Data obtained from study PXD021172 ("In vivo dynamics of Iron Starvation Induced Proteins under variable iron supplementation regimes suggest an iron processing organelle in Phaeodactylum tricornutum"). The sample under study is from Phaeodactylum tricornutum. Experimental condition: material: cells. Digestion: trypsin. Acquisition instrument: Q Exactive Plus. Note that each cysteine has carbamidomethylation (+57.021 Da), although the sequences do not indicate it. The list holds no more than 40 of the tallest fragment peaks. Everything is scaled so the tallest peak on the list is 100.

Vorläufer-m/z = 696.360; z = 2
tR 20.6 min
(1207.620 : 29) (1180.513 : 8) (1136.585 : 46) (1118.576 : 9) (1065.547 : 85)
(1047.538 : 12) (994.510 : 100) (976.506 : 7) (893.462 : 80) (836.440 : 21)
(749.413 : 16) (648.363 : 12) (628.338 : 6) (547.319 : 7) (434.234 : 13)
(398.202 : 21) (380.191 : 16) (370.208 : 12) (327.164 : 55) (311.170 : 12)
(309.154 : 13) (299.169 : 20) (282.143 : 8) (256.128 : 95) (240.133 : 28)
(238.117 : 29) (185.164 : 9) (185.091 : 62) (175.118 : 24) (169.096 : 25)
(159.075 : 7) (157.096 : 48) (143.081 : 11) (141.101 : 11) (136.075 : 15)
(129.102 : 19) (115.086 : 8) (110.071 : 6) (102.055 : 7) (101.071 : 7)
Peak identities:
- 175.12: y1
- 434.23: y4
- 547.32: y5
- 648.36: y6
- 749.41: y7
- 836.44: y8
- 893.46: y9
- 994.51: y10
- 1065.55: y11
- 1136.59: y12
- 1207.62: y13
- 185.09: b2
- 256.13: b3
- 327.16: b4
- 398.20: b5
- 976.51: y10-H2O
- 1047.54: y11-H2O
- 1118.58: y12-H2O
- 238.12: b3-H2O
- 309.15: b4-H2O
- 380.19: b5-H2O
- 157.10: a2
- 299.17: a4
- 370.21: a5
- 115.09: internal AA-CO
- 141.10: internal PA-CO
- 143.08: internal AA
- 159.08: internal TG
- 169.10: internal PA
- 240.13: internal PAA
- 311.17: internal PAAA
Best candidate: SPAAATGSTTLTASR - 99%
Bonds covered: 11 of 14; From protein: Exocyst complex subunit EXOC6/Sec15 C-terminal domain-containing protein (PHATRDRAFT_42858, B7FPT6); Residues whose order the peaks leave open: S1-P2, T12-S14